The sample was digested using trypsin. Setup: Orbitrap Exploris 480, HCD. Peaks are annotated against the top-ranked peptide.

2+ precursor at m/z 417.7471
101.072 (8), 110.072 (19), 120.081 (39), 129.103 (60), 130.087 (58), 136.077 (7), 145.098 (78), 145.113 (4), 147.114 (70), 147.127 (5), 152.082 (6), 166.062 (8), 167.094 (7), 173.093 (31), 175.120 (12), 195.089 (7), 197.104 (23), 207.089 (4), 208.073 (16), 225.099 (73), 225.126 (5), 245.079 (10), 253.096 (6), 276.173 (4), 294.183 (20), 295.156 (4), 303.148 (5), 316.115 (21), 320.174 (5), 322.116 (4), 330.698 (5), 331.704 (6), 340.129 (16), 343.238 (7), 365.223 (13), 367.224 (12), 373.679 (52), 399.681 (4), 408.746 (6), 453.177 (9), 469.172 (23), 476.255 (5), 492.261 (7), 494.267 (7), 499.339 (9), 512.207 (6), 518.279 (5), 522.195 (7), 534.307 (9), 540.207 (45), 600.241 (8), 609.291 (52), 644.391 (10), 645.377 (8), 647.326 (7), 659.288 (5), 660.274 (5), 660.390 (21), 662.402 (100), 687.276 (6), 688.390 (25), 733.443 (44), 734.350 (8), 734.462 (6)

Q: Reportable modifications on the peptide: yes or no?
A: Negative.

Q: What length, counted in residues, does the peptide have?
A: It has 7 residues.

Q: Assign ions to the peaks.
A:
| m/z | ion |
|---|---|
| 147.11 | y1 |
| 343.24 | y3 |
| 499.34 | y4 |
| 662.40 | y5 |
| 331.70 | y5 2+ |
| 733.44 | y6 |
| 367.22 | y6 2+ |
| 173.09 | b2 |
| 492.26 | b4 |
| 295.16 | b5 2+ |
| 688.39 | b6 |
| 129.10 | y1-H2O |
| 130.09 | y1-NH3 |
| 645.38 | y5-NH3 |
| 145.10 | a2 |
| 660.39 | a6 |
| 408.75 | parent-H2O 2+ |
| 320.17 | int YR |
| 136.08 | imm Y |

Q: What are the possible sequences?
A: TAYRPVK, 0.99
Further peaks fit a co-eluting peptide: SHDEAFK [z=2] - b2 225.10, y2 294.18, b3 340.13, y3 365.22, b4 469.17, y4 494.27, b5 540.21, y5 609.29, b6 687.28